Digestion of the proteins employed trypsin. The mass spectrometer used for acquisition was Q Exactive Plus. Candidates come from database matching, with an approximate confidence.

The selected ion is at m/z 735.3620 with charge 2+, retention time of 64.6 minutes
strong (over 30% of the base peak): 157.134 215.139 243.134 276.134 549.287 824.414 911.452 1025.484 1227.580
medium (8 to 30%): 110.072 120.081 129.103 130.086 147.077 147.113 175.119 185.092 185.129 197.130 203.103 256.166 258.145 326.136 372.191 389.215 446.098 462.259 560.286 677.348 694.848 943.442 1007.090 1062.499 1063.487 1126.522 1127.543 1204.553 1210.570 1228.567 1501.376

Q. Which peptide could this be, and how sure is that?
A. LETTNSFQSSVEK (high, 99%)

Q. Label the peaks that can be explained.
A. 120.081 immonium F, 129.103 y1-H2O, 130.086 y1-NH3, 147.113 y1, 185.092 int(TT-H2O), 203.103 int(TT), 215.139 a2, 243.134 b2, 258.145 y2-H2O, 276.134 int(FQ), 462.259 y4, 549.287 y5, 677.348 y6, 824.414 y7, 911.452 y8, 1025.484 y9, 1126.522 y10, 1210.570 y11-NH3, 1227.580 y11